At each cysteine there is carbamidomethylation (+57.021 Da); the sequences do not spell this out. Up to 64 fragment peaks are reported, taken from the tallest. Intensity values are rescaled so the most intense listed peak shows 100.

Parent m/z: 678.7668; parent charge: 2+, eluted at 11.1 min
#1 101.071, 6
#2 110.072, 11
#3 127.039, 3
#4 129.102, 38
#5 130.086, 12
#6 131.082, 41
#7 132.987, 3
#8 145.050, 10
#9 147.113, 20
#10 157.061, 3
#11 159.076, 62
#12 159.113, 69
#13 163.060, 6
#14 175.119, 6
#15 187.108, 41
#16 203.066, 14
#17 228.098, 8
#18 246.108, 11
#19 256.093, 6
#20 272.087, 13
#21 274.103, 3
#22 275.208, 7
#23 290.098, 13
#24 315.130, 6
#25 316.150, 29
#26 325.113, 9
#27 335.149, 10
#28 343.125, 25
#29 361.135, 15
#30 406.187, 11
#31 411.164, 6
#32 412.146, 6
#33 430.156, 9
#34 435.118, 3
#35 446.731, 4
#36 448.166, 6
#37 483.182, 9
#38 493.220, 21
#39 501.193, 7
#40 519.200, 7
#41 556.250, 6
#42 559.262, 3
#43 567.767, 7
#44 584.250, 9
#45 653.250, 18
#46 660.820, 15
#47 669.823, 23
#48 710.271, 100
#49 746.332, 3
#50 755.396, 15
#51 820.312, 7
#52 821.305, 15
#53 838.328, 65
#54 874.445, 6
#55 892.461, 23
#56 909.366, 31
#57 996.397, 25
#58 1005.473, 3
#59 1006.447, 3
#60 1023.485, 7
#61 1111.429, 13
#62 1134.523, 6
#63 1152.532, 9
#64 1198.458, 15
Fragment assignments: 175.12 = y1 +R, 335.15 = y2 +C, 406.19 = y3 +A, 493.22 = y4 +S, 653.25 = y5 +C, 710.27 = y6 +G, 838.33 = y7 +Q, 909.37 = y8 +A, 996.40 = y9 +S, 1111.43 = y10 +D, 1198.46 = y11 +S, 159.08 = b2 +SA, 246.11 = b3 +S, 361.14 = b4 +D, 448.17 = b5 +S, 519.20 = b6 +A, 820.31 = y7-18, 821.31 = y7-17, 228.10 = b3-18, 343.13 = b4-18, 430.16 = b5-18, 501.19 = b6-18, 131.08 = a2, 203.07 = SD internal, 256.09 = ASD-18 internal, 272.09 = SDS-18 internal, 274.10 = ASD internal, 290.10 = SDS internal, 101.07 = Imm-Q
Shortlist:
* SASDSAQGCSACR	0.99
Mass error: -0.3 ppm
Cleavages seen: 11 of 12
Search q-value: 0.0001
From protein: High cysteine membrane protein Group 5 (GL50803_0050380, A0A644EY15)
Position in protein: 412-424
Organism: Giardia intestinalis
Order taken from the database: S1-A2

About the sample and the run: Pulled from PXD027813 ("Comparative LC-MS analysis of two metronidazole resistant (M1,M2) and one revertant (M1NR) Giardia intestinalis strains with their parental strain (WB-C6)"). Species: Giardia lamblia ATCC 50803. Sample details: material: trophozoite cells; medium: TYI-S-33; strain: WB-C6; genotype: parental, metronidazole sensitive. Enzymatic digestion was performed using trypsin. Fragmentation by HCD; spectra measured on Q Exactive Plus.